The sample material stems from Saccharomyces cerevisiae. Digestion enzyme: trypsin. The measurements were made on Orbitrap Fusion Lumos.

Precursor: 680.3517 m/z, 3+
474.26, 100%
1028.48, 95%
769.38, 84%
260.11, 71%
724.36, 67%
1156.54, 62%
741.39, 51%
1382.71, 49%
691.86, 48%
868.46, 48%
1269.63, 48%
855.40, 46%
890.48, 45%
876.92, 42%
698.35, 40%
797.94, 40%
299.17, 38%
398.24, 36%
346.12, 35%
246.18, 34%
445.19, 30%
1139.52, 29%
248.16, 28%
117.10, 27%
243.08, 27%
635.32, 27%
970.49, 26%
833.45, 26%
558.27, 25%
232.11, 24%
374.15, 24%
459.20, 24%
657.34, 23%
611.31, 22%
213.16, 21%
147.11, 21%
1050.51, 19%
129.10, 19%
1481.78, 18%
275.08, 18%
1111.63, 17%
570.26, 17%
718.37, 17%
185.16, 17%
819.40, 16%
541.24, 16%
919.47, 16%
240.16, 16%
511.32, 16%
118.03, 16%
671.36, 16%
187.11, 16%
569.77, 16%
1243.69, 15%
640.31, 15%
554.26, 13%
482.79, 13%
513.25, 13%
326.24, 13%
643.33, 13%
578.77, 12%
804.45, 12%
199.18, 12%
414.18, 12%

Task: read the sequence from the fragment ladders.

For the precursor at m/z 680.3517 in charge state 3+, the neutral mass is 2038.033 Da.

y series, read from the C-terminus, beginning at water plus a proton (19.018):
y1 147.11: +128.09 = K
y2 248.16: +101.05 = T
y4 474.26: +226.10 = possibly E + P (order not shown)
y5 611.31: +137.05 = H
y6 698.35: +87.04 = S
y7 769.38: +71.03 = A
y8 868.46: +99.08 = V
y9 1028.48: +160.02 = C(+57.02)
y10 1156.54: +128.06 = Q
y11 1269.63: +113.09 = L/I
y12 1382.71: +113.08 = L/I
y13 1481.78: +99.07 = V
Remainder from the last y ion to MH+: 557.26 = an open gap

b ions read from the N-terminal end; the starting point is a proton (1.007):
b2 260.11: +259.10 = possibly C(+57.02) + V, or M + Q (order not shown)
b3 374.15: +114.04 = N
b4 445.19: +71.04 = A
b5 558.27: +113.08 = L/I
b6 657.34: +99.07 = V

Result: {259.10}NALVLLQC[+57.0215]VASH{226.10}TK, incomplete where a mass is shown. Any L could be I.

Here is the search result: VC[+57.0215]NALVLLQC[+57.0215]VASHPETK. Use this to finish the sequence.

259.10: VC[+57.0215], 259.099 by calculation
226.10: PE, 226.095 by calculation
Whole peptide: calculated 2038.034 Da, measured 2038.033.

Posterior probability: 99%
Labelled peaks: 129.10 is y1-H2O, 147.11 is y1, 185.16 is internal LV-CO, 213.16 is internal LV, 232.11 is a2, 248.16 is y2, 260.11 is b2, 275.08 is internal C[+57.0215]N, 299.17 is internal NAL, 326.24 is internal LVL, 346.12 is internal C[+57.0215]NA, 374.15 is b3, 398.24 is internal NALV, 445.19 is b4, 459.20 is internal C[+57.0215]NAL, 474.26 is y4, 541.24 is b5-NH3, 558.27 is b5, 569.77 is y10-H2O^2, 570.26 is y10-NH3^2, 578.77 is y10^2, 611.31 is y5, 635.32 is y11^2, 640.31 is b6-NH3, 657.34 is b6, 691.86 is y12^2, 698.35 is y6, 741.39 is y13^2, 769.38 is y7, 797.94 is y14^2, 833.45 is y15^2, 868.46 is y8, 890.48 is y16^2, 970.49 is y17^2, 1028.48 is y9, 1139.52 is y10-NH3, 1156.54 is y10, 1269.63 is y11, 1382.71 is y12, 1481.78 is y13